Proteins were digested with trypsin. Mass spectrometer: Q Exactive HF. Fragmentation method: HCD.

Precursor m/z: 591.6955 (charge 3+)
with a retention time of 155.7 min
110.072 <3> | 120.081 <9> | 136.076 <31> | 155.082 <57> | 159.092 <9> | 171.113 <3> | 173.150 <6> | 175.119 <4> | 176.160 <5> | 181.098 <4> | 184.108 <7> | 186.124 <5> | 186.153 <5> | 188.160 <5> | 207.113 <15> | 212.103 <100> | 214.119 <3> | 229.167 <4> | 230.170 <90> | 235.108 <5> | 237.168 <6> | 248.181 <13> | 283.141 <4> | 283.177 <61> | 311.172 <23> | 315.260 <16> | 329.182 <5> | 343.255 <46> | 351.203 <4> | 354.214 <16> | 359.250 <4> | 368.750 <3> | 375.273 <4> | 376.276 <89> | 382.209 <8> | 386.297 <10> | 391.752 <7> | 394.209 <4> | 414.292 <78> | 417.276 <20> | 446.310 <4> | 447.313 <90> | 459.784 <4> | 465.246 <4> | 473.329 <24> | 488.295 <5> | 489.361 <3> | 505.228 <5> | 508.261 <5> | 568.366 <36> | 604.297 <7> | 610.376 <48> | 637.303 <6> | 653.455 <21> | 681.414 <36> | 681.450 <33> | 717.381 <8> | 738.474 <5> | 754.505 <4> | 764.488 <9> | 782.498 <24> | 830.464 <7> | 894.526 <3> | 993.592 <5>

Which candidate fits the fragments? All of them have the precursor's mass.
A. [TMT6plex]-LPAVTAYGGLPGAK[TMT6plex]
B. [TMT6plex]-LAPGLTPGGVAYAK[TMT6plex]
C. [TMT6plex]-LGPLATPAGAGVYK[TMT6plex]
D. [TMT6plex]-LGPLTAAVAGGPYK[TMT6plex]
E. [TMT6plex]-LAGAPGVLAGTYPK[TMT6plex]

B, which is [TMT6plex]-LAPGLTPGGVAYAK[TMT6plex]. A count of matched b and y ions gives 4 for A, 11 for B, 5 for C, 3 for D and 5 for E.

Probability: 99%
What each peak is: 136.08 [imm. Y], 155.08 [internal PG], 171.11 [internal GL], 207.11 [internal AY-CO], 212.10 [internal PGG], 214.12 [internal GGV], 230.17 [whole tag], 235.11 [internal AY], 311.17 [internal PGGV], 315.26 [a1], 343.26 [b1], 359.25 [y1-NH3], 376.28 [y1], 382.21 [internal PGGVA], 386.30 [a2], 414.29 [b2], 447.31 [y2], 568.37 [b4], 610.38 [y3], 653.46 [a5], 681.41 [y4], 681.45 [b5], 754.51 [a6], 764.49 [b6-H2O], 782.50 [b6], 894.53 [y7], 993.59 [b9]